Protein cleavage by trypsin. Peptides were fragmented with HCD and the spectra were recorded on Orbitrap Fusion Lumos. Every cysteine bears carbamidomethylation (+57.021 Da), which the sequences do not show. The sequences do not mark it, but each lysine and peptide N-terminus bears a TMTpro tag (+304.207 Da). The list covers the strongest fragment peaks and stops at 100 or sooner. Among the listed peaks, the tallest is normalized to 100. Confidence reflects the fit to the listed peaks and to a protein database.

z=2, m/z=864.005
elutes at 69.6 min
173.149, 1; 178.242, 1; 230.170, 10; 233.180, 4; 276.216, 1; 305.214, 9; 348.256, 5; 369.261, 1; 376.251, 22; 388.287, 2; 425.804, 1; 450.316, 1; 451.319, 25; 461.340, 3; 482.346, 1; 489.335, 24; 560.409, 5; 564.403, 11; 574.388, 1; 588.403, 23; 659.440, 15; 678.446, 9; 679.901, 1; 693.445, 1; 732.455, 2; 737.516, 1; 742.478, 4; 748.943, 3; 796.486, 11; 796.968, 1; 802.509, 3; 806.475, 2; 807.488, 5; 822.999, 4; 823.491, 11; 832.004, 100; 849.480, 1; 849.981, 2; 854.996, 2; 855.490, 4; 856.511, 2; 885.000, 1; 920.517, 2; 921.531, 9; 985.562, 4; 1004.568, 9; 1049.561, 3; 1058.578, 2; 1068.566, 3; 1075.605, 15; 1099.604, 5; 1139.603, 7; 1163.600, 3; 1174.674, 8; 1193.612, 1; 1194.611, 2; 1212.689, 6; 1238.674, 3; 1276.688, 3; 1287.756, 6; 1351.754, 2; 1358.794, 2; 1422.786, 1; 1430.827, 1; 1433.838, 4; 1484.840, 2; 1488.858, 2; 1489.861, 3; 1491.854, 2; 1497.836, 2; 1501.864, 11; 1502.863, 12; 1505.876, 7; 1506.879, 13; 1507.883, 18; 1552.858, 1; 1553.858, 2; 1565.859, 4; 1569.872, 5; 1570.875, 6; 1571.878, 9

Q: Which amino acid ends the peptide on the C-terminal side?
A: That is lysine (K).

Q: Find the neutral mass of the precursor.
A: That works out to 1725.995 Da: (m/z − 1.00728) × 2.

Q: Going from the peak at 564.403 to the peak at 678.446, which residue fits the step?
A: The spacing comes out at 114.043. That corresponds to asparagine (N), residue mass 114.043.

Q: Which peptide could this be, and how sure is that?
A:
  ALVAM[Oxidation]NENLK	very strong, 99%

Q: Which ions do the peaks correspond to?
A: 832.004: precursor-64^2+, 451.319: y1, 489.335: b2, 588.403: b3, 376.251: b1, 1075.605: y7-64, 659.440: b4, 564.403: y2, 305.214: cleaved tag, 678.446: y3, 921.531: y5, 1004.568: y6-64, 1174.674: y8-64, 1139.603: y7, 1287.756: y9-64, 1212.689: b9-64, 1099.604: b8-64, 348.256: a1, 807.488: y4, 560.409: a3, 985.562: b7-64, 742.478: b5-64, 855.490: precursor-17^2+, 461.340: a2, 1049.561: b7, 1163.600: b8, 1276.688: b9, 1068.566: y6, 1238.674: y8, 1351.754: y9, 806.475: b5, 854.996: precursor-18^2+, 920.517: b6